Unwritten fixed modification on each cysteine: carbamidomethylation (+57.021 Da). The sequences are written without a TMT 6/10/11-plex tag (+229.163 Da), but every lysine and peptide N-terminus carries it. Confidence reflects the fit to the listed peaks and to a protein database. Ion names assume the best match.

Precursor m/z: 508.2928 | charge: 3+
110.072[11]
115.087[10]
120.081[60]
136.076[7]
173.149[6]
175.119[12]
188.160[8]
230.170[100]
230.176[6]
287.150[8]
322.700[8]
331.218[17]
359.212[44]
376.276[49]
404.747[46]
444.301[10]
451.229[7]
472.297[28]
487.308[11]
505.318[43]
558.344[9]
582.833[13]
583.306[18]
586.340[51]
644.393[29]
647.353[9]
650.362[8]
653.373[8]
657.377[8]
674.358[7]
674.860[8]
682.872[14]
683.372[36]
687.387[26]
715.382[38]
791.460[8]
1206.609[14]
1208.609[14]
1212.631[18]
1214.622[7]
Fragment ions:
y1 +K 376.276
y2 +E 505.318
y4^2+ +FR 404.747
y7^2+ +LNE 582.833
b1 +E 359.212
b2 +L 472.297
b3 +N 586.340
b4 +E 715.382
y2-H2O 487.308
y3-NH3 644.393
y3-NH3^2+ 322.700
y4-NH3 791.460
a2 444.301
a3 558.344
a4 687.387
imm. F 120.081
intact tag 230.170
Assignment: ELNEFREK (secure, 99%)
Theoretical neutral mass: 1521.8557 Da | Precursor error: +0.6 ppm | Share of listed intensity explained: 69% | Neutral mass: 1521.857 Da

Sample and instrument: The sample comes from Homo sapiens. Experimental condition: run type: fraction series; material: cells; fraction: 3. Digestion: trypsin. MS/MS on Q Exactive HF, fragmentation by HCD.